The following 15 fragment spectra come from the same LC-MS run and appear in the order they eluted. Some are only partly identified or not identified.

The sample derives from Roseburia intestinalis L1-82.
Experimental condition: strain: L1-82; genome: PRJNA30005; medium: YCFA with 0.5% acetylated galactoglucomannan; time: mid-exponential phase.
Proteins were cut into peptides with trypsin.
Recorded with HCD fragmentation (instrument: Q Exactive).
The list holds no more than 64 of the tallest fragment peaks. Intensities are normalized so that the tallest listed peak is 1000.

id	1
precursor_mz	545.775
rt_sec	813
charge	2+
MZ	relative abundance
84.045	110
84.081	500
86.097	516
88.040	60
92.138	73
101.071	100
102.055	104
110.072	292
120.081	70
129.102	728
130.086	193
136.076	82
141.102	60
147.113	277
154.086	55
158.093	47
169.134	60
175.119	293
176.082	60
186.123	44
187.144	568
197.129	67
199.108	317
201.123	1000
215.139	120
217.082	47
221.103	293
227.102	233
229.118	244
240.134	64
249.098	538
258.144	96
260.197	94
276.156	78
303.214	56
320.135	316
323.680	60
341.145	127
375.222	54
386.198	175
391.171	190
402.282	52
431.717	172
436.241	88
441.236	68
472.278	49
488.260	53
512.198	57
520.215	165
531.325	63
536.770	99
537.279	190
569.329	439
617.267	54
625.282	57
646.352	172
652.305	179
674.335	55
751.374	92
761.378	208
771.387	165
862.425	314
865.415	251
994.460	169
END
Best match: DLTDDEVKR (prob. 99%)
Interpreted peaks: y1 = 175.119, y2 = 303.214, y3 = 402.282, y4 = 531.325, y5 = 646.352, y5^2 = 323.680, y6 = 761.378, y7 = 862.425, y7^2 = 431.717, y8^2 = 488.260, b2 = 229.118, y1-NH3 = 158.093, a1 = 88.040, a2 = 201.123, prec-H2O^2 = 536.770, imm(E-H2O) = 84.045, imm(K-NH3) = 84.081, imm(L/I) = 86.097, imm(E) = 102.055

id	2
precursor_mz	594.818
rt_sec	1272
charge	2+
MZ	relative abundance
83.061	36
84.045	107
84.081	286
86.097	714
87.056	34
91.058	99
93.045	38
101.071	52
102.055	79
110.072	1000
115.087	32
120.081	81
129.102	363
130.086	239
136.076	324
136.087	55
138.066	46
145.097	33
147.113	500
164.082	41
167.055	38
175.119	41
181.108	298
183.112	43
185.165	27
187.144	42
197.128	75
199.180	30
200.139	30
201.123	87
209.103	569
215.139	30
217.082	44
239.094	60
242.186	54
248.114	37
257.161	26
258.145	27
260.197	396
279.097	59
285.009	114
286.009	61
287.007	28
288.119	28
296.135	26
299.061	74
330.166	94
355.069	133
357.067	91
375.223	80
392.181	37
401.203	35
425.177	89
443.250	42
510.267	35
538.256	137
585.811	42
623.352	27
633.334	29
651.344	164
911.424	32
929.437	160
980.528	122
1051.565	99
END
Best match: HASELIYDIK (prob. 99%)
Interpreted peaks: y1 = 147.113, y2 = 260.197, y3 = 375.223, y8 = 980.528, y9 = 1051.565, b2 = 209.103, b3 = 296.135, b4 = 425.177, b5 = 538.256, b6 = 651.344, b8 = 929.437, y1-H2O = 129.102, y1-NH3 = 130.086, y2-H2O = 242.186, b6-H2O = 633.334, b8-H2O = 911.424, a2 = 181.108, a5 = 510.267, a6 = 623.352, prec-H2O^2 = 585.811, int(SE) = 217.082, int(YD) = 279.097, int(ASE) = 288.119, int(SEL) = 330.166, int(IYD) = 392.181, int(ASEL) = 401.203, int(SELI) = 443.250, imm(E-H2O) = 84.045, imm(K-NH3) = 84.081, imm(L/I) = 86.097, imm(E) = 102.055, imm(H) = 110.072, imm(Y) = 136.076

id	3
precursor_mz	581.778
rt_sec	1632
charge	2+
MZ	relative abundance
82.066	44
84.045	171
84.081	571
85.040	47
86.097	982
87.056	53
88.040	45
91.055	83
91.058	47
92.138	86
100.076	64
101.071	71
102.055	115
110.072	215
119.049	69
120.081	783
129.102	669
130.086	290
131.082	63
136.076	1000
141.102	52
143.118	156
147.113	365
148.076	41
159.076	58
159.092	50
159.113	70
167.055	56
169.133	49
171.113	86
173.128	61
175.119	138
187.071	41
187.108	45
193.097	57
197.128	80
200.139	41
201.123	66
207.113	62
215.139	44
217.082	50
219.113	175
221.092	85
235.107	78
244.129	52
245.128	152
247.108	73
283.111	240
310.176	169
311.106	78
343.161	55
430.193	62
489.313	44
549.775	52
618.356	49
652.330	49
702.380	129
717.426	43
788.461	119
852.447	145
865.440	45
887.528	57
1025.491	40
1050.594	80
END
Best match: M[Oxidation]YSLDNIYK (prob. 70%)
Interpreted peaks: y1 = 147.113, y2 = 310.176, y5 = 652.330, y7 = 852.447, b2 = 311.106, y1-H2O = 129.102, y1-NH3 = 130.086, b2-CH4SO = 247.108, a2 = 283.111, prec-CH4SO^2 = 549.775, int(LDN) = 343.161, int(SLDN) = 430.193, imm(K-NH3) = 84.081, imm(L/I) = 86.097, imm(N) = 87.056, imm(D) = 88.040, imm(Y) = 136.076

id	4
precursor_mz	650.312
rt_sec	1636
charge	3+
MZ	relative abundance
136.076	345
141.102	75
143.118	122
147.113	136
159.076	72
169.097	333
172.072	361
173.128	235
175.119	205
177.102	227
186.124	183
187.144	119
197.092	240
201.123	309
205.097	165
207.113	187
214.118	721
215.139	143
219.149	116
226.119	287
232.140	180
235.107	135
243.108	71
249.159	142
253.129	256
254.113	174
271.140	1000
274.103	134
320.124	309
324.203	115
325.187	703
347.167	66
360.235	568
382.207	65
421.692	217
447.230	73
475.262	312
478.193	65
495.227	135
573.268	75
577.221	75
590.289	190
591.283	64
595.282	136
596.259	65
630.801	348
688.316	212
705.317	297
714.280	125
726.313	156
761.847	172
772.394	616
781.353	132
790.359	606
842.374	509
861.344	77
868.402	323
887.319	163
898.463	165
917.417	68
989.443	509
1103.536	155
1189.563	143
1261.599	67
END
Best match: VNGVGFDASLFHDDDGRK (prob. 99%)
Interpreted peaks: y1 = 147.113, y3 = 360.235, y4 = 475.262, y5 = 590.289, y6 = 705.317, y7 = 842.374, y7^2 = 421.692, y8 = 989.443, y8^2 = 495.227, y10 = 1189.563, y10^2 = 595.282, y11^2 = 630.801, y12^2 = 688.316, y13^2 = 761.847, y14^2 = 790.359, y16^2 = 868.402, b2 = 214.118, b3 = 271.140, y5-NH3 = 573.268, y14-H2O^2 = 781.353, b2-NH3 = 197.092, b3-H2O = 253.129, b3-NH3 = 254.113, a2 = 186.124, int(AS) = 159.076, int(NG) = 172.072, int(SL-CO) = 173.128, int(GF-CO) = 177.102, int(SL) = 201.123, int(GF) = 205.097, int(DAS) = 274.103, int(GFD) = 320.124

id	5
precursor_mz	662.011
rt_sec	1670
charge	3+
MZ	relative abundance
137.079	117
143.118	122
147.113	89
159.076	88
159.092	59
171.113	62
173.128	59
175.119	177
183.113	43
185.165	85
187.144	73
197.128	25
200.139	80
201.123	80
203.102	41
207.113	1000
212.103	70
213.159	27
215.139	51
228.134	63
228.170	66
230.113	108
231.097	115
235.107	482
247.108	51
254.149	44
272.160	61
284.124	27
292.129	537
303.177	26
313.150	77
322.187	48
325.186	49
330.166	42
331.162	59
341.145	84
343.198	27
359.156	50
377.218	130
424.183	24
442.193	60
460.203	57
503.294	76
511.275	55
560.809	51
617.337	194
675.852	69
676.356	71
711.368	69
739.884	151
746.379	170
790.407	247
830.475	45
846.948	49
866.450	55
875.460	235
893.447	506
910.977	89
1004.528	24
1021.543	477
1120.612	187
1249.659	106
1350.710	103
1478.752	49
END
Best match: YAGLTGATEVKFENSIQR (prob. 99%)
Interpreted peaks: y1 = 175.119, y2 = 303.177, y4 = 503.294, y5 = 617.337, y6 = 746.379, y7 = 893.447, y8 = 1021.543, y8^2 = 511.275, y9 = 1120.612, y9^2 = 560.809, y10 = 1249.659, y11 = 1350.710, y11^2 = 675.852, y12^2 = 711.368, y13 = 1478.752, y13^2 = 739.884, y14^2 = 790.407, y15^2 = 846.948, y16^2 = 875.460, y17^2 = 910.977, b2 = 235.107, b3 = 292.129, y16-H2O^2 = 866.450, a2 = 207.113, int(GL-CO) = 143.118, int(TG) = 159.076, int(GL) = 171.113, int(SI-CO) = 173.128, int(SI-H2O) = 183.113, int(LT-CO) = 187.144, int(LT-H2O) = 197.128, int(SI) = 201.123, int(TE-CO) = 203.102, int(TGA-H2O) = 212.103, int(LT) = 215.139, int(VK) = 228.170, int(TGA) = 230.113, int(TE) = 231.097, int(GLT-H2O) = 254.149, int(GLT) = 272.160, int(TEV) = 330.166, int(TGAT) = 331.162, int(AGLT) = 343.198, int(GATE) = 359.156, y11^2 isotope = 676.356

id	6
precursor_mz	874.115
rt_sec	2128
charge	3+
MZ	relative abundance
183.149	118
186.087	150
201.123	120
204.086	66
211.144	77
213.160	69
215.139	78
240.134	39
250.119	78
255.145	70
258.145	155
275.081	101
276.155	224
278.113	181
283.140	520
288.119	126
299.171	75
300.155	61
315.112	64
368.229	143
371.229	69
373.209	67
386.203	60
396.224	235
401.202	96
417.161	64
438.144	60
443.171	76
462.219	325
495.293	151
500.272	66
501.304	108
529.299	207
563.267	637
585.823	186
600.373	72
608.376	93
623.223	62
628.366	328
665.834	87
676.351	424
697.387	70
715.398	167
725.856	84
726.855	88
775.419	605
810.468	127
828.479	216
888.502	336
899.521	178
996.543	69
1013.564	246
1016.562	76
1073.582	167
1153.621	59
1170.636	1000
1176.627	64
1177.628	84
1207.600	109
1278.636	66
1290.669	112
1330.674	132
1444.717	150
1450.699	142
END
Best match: KTEGIVSIANYNC[Carbamidomethyl]PGQIVITGEEK (prob. 99%)
Interpreted peaks: y2 = 276.155, y4 = 462.219, y5 = 563.267, y6 = 676.351, y7 = 775.419, y8 = 888.502, y9 = 1016.562, y10 = 1073.582, y11 = 1170.636, y11^2 = 585.823, y12 = 1330.674, y12^2 = 665.834, y13 = 1444.717, b5 = 529.299, b6 = 628.366, b7 = 715.398, b8 = 828.479, b9 = 899.521, b10 = 1013.564, b11 = 1176.627, b12 = 1290.669, b13 = 1450.699, b13^2 = 725.856, y2-H2O = 258.145, y9-NH3^2 = 500.272, b7-H2O = 697.387, b8-H2O = 810.468, b10-NH3 = 996.543, a5 = 501.304, a6 = 600.373, int(AN) = 186.087, int(SI) = 201.123, int(IV) = 213.160, int(IT) = 215.139, int(NY-CO) = 250.119, int(NC[Carbamidomethyl]) = 275.081, int(NY) = 278.113, int(PGQ) = 283.140, int(TEG) = 288.119, int(IAN) = 299.171, int(EGI) = 300.155, int(C[Carbamidomethyl]PG) = 315.112, int(VSIA) = 371.229, int(SIAN) = 386.203, int(PGQI) = 396.224, int(TEGI) = 401.202, int(TGEE) = 417.161, int(YNC[Carbamidomethyl]) = 438.144, int(C[Carbamidomethyl]PGQ) = 443.171, int(PGQIV) = 495.293, int(PGQIVI) = 608.376, b11 isotope = 1177.628

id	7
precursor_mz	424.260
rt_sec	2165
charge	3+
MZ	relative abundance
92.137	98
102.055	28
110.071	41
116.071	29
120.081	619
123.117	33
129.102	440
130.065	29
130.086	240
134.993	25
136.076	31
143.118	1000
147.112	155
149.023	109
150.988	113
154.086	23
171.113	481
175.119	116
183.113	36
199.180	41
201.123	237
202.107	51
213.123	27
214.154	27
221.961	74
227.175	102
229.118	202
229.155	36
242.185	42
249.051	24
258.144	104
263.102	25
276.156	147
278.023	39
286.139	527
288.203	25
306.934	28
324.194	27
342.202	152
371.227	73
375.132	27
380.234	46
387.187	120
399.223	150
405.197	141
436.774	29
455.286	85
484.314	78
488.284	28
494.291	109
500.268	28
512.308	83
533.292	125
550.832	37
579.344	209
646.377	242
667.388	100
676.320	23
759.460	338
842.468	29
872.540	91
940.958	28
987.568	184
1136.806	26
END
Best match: IGLDILLKEEK (prob. 99%)
Interpreted peaks: y1 = 147.112, y2 = 276.156, y3 = 405.197, y4 = 533.292, y5 = 646.377, y6 = 759.460, y6^2 = 380.234, y7 = 872.540, y7^2 = 436.774, y8 = 987.568, y8^2 = 494.291, y9^2 = 550.832, y10^2 = 579.344, b2 = 171.113, b4 = 399.223, b5 = 512.308, y1-H2O = 129.102, y1-NH3 = 130.086, y2-H2O = 258.144, y3-H2O = 387.187, y6-H2O^2 = 371.227, a2 = 143.118, a5 = 484.314, int(IL-CO) = 199.180, int(LD-CO) = 201.123, int(IL) = 227.175, int(LD) = 229.118, int(LK) = 242.185, int(GLD) = 286.139, int(LDI) = 342.202, int(LDIL) = 455.286, int(LKEE) = 500.268, imm(E) = 102.055

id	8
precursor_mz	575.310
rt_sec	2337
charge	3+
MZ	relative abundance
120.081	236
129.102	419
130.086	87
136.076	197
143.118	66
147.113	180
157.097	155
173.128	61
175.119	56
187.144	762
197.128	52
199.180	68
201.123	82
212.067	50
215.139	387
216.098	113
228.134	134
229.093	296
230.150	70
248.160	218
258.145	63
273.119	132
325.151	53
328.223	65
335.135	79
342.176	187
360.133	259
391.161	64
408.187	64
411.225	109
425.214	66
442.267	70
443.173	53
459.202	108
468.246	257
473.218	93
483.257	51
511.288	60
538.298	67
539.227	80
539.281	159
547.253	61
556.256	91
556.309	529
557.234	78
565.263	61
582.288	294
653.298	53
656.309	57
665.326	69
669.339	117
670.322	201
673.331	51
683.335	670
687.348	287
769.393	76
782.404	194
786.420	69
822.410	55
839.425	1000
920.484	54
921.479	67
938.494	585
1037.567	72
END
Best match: TLINNMVVGVTNGYTK (prob. 99%)
Interpreted peaks: y1 = 147.113, y2 = 248.160, y3 = 411.225, y4 = 468.246, y5 = 582.288, y6 = 683.335, y7 = 782.404, y8 = 839.425, y9 = 938.494, y10 = 1037.567, b2 = 215.139, b3 = 328.223, b4 = 442.267, b5 = 556.309, b6 = 687.348, b7 = 786.420, y1-H2O = 129.102, y1-NH3 = 130.086, y2-H2O = 230.150, y5-NH3 = 565.263, y6-H2O = 665.326, y9-H2O = 920.484, b2-H2O = 197.128, b5-H2O = 538.298, b5-NH3 = 539.281, b6-H2O = 669.339, b6-NH3 = 670.322, b7-NH3 = 769.393, a2 = 187.144, int(VG) = 157.097, int(VT-CO) = 173.128, int(VT) = 201.123, int(TN) = 216.098, int(IN) = 228.134, int(NN) = 229.093, int(GVT) = 258.145, int(TNG) = 273.119, int(NGY) = 335.135, int(INN) = 342.176, int(NNM) = 360.133, int(NNMV) = 459.202, int(INNM) = 473.218, imm(Y) = 136.076

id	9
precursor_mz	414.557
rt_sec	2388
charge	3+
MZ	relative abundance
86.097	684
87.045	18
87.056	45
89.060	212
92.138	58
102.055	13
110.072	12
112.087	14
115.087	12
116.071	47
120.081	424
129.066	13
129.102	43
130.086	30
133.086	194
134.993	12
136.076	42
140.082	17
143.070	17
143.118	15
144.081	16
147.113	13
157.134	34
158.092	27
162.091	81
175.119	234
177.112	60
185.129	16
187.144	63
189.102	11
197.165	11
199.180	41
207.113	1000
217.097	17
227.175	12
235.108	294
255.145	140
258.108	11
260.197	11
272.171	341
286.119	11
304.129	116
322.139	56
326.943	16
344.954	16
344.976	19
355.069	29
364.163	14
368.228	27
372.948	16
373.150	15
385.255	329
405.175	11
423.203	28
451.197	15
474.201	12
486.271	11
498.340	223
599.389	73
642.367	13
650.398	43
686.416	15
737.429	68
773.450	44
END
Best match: SFSFSSTILPR (prob. 99%)
Interpreted peaks: y1 = 175.119, y2 = 272.171, y3 = 385.255, y4 = 498.340, y5 = 599.389, y6 = 686.416, y7 = 773.450, b2 = 235.108, b3 = 322.139, y1-NH3 = 158.092, y2-NH3 = 255.145, y3-NH3 = 368.228, b2-H2O = 217.097, b3-H2O = 304.129, b4-H2O = 451.197, a2 = 207.113, int(IL-CO) = 199.180, int(IL) = 227.175, imm(L/I) = 86.097, imm(R-NH3) = 112.087, imm(F) = 120.081

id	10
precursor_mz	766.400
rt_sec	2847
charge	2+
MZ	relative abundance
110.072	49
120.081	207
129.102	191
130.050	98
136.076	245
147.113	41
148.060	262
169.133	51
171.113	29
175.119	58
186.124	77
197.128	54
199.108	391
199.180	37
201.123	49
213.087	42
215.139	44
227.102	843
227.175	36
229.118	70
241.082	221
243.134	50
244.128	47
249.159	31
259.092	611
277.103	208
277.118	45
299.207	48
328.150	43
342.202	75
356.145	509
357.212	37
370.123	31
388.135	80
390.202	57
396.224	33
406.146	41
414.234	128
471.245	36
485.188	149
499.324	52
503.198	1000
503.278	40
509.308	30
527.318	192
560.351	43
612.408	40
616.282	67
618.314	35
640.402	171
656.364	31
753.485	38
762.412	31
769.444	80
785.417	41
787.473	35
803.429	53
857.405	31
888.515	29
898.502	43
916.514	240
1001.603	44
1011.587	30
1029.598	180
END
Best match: LGKDLIEFIPEEE (prob. 99%)
Interpreted peaks: y1 = 148.060, y2 = 277.103, y3 = 406.146, y4 = 503.198, y5 = 616.282, b2 = 171.113, b3 = 299.207, b4 = 414.234, b5 = 527.318, b6 = 640.402, b7 = 769.444, b8 = 916.514, b9 = 1029.598, y1-H2O = 130.050, y2-H2O = 259.092, y3-H2O = 388.135, y4-H2O = 485.188, b4-H2O = 396.224, b5-H2O = 509.308, b8-H2O = 898.502, b9-H2O = 1011.587, a5 = 499.324, a6 = 612.408, a8 = 888.515, a9 = 1001.603, int(GK) = 186.124, int(PE-CO) = 199.108, int(LI-CO) = 199.180, int(DL-CO) = 201.123, int(IE-CO) = 215.139, int(PE) = 227.102, int(LI) = 227.175, int(DL) = 229.118, int(IE) = 243.134, int(KD) = 244.128, int(EF) = 277.118, int(DLI) = 342.202, int(PEE) = 356.145, int(KDL) = 357.212, int(IEF) = 390.202, int(DLIE) = 471.245, imm(F) = 120.081

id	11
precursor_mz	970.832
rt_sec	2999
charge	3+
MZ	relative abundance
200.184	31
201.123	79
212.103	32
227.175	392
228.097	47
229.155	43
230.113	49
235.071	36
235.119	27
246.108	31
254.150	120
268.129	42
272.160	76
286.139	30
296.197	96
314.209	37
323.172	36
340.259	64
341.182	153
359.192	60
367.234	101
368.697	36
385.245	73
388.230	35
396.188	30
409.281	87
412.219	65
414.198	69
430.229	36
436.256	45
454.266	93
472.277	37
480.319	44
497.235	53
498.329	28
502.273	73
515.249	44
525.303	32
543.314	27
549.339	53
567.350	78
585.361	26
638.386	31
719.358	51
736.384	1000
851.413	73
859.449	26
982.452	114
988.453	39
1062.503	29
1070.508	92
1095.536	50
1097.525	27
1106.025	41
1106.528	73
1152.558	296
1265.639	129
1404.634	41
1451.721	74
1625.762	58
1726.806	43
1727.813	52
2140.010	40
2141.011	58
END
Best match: ILISASIAP[Oxidation]STQTC[Carbamidomethyl]WIGIMDPHNNVR (prob. 75%) / ILISASIAPSTQTC[Carbamidomethyl]W[Oxidation]IGIMDPHNNVR (prob. 20%)
Interpreted peaks for the first candidate: y3 = 388.230, y4 = 502.273, y6 = 736.384, y6^2 = 368.697, y7 = 851.413, y8 = 982.452, y9 = 1095.536, y10 = 1152.558, y11 = 1265.639, y12 = 1451.721, b2 = 227.175, b3 = 340.259, b5 = 498.329, b6 = 585.361, y6-NH3 = 719.358, b4-H2O = 409.281, b5-H2O = 480.319, b6-H2O = 567.350, int(IS) = 201.123, int(TQ-H2O) = 212.103, int(SAS-H2O) = 228.097, int(TQ) = 230.113, int(PH) = 235.119, int(SAS) = 246.108, int(ISA-H2O) = 254.150, int(ISA) = 272.160, int(LIS-H2O) = 296.197, int(LIS) = 314.209, int(ISAS) = 359.192, int(LISA) = 385.245

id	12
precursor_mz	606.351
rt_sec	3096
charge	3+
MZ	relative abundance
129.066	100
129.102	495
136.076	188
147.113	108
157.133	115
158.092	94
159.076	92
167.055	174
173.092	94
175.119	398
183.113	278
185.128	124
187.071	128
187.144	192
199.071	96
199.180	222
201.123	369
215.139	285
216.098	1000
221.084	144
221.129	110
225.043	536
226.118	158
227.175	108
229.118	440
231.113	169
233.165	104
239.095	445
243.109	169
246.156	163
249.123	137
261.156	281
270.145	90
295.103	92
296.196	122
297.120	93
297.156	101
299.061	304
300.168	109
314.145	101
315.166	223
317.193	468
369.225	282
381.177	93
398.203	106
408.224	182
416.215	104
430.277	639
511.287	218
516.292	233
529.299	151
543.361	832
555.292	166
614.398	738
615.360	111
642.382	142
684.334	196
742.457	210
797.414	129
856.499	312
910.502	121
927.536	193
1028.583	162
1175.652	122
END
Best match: TNVTLIFTANQALLAAR (prob. 99%)
Interpreted peaks: y1 = 175.119, y2 = 246.156, y3 = 317.193, y4 = 430.277, y5 = 543.361, y6 = 614.398, y7 = 742.457, y8 = 856.499, y9 = 927.536, y10 = 1028.583, y11 = 1175.652, b2 = 216.098, b3 = 315.166, b4 = 416.215, b5 = 529.299, b6 = 642.382, y1-NH3 = 158.092, y3-NH3 = 300.168, y9-NH3 = 910.502, b2-NH3 = 199.071, b3-H2O = 297.156, b4-H2O = 398.203, b5-H2O = 511.287, int(AL-CO) = 157.133, int(TA) = 173.092, int(VT-H2O) = 183.113, int(AL) = 185.128, int(TL-CO) = 187.144, int(LI-CO) = 199.180, int(VT) = 201.123, int(TL) = 215.139, int(FT-CO) = 221.129, int(LI) = 227.175, int(FT-H2O) = 231.113, int(NQ) = 243.109, int(FT) = 249.123, int(ANQ) = 314.145
Probable co-eluting peptide: LDAEGYKEIIEFFNK, 3+, precursor 605.98. Ions: y1 = 147.113, b2 = 229.118, y2 = 261.156, y3 = 408.224, y4 = 555.292, y5 = 684.334, y6 = 797.414

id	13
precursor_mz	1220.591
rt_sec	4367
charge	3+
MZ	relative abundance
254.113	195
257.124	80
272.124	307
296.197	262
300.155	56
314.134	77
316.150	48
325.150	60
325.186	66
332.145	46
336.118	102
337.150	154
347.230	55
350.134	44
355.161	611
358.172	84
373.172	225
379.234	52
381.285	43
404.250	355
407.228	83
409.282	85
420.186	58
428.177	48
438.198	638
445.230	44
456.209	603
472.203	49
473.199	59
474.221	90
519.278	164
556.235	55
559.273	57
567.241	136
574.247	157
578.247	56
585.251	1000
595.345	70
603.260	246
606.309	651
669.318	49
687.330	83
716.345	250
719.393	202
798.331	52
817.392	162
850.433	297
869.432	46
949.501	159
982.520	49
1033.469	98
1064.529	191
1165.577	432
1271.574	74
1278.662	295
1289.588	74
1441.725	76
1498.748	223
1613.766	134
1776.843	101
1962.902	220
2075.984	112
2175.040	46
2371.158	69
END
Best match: unidentified

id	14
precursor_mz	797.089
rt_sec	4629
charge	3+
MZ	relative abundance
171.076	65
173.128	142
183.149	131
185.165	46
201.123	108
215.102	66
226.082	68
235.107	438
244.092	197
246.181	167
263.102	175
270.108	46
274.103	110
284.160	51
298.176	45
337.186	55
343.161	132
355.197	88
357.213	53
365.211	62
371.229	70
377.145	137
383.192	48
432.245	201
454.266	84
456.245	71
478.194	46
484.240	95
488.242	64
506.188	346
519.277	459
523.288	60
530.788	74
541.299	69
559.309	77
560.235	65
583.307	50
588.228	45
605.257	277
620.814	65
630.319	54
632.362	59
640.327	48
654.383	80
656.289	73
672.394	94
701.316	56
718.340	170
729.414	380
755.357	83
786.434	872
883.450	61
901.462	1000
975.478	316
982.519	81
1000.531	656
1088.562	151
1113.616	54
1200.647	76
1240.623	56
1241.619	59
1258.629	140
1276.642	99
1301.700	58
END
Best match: DFNEVIKEITSIVDGPISGEVK (prob. 99%)
Interpreted peaks: y2 = 246.181, y4 = 432.245, y5 = 519.277, y6 = 632.362, y7 = 729.414, y7^2 = 365.211, y8 = 786.434, y9 = 901.462, y10 = 1000.531, y11 = 1113.616, y12 = 1200.647, y13 = 1301.700, b2 = 263.102, b3 = 377.145, b4 = 506.188, b5 = 605.257, b6 = 718.340, b8 = 975.478, b8^2 = 488.242, b9 = 1088.562, b11 = 1276.642, y3-H2O = 357.213, y9-H2O = 883.450, y10-H2O = 982.519, b5-NH3 = 588.228, b6-NH3 = 701.316, b11-H2O = 1258.629, a2 = 235.107, a4 = 478.194, int(SI-CO) = 173.128, int(SI) = 201.123, int(VD) = 215.102, int(NE-H2O) = 226.082, int(NE) = 244.092, int(DGP) = 270.108, int(SGE) = 274.103, int(PIS) = 298.176, int(NEV) = 343.161, int(GPIS) = 355.197, int(IKE) = 371.229, int(DGPI) = 383.192, int(NEVI) = 456.245, int(PISGE) = 484.240, int(PISGEV) = 583.307

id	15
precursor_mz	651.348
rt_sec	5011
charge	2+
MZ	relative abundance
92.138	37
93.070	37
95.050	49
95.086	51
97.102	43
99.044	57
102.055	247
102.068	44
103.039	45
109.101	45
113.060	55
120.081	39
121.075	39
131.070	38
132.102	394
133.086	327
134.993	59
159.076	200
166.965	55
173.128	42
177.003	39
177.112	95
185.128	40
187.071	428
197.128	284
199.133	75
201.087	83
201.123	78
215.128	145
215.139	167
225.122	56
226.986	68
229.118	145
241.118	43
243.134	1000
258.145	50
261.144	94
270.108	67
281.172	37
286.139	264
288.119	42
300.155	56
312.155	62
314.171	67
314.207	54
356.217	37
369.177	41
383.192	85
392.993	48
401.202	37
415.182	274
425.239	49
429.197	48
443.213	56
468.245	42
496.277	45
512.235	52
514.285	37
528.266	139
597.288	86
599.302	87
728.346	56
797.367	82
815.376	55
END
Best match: DAVEIAESILEL (prob. 99%)
Interpreted peaks: y1 = 132.102, y2 = 261.144, b2 = 187.071, b3 = 286.139, b4 = 415.182, b5 = 528.266, b6 = 599.302, b7 = 728.346, b8 = 815.376, y2-H2O = 243.134, y3-H2O = 356.217, b8-H2O = 797.367, a2 = 159.076, a3 = 258.145, int(SI-CO) = 173.128, int(IA) = 185.128, int(AE) = 201.087, int(SI) = 201.123, int(VE) = 229.118, int(AES-H2O) = 270.108, int(AES) = 288.119, int(AVE) = 300.155, int(EIA) = 314.171, int(SIL) = 314.207, int(IAES) = 401.202, int(EIAE) = 443.213, imm(E) = 102.055